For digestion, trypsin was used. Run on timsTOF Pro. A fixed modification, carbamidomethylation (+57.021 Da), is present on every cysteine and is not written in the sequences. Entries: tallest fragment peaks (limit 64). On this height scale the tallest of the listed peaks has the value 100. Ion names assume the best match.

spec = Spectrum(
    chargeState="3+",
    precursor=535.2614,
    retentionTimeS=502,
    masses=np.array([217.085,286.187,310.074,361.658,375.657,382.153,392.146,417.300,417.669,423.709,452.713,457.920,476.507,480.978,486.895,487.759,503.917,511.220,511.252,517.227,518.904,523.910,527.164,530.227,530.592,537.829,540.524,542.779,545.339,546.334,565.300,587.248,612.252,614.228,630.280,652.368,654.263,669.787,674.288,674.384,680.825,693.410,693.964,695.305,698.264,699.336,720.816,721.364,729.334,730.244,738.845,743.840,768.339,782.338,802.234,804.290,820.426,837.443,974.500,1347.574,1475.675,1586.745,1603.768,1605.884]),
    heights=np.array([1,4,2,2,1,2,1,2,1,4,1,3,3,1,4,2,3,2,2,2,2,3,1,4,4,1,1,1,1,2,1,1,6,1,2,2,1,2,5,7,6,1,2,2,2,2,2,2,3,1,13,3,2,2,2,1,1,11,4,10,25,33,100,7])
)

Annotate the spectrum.
545.339 (y4); 674.384 (y5); 837.443 (y6); 974.500 (y7); 487.759 (y7^2+); 680.825 (y10^2+); 1475.675 (y11); 630.280 (b5); 530.227 (b8^2+); 729.334 (b11^2+); 286.187 (y2-NH3); 820.426 (y6-NH3); 542.779 (y8-H2O^2+); 612.252 (b5-H2O); 375.657 (b6-NH3^2+); 720.816 (b11-NH3^2+); 1603.768 (p)

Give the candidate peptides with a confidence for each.
KDEEQHYEELRK
Estimated confidence: 99%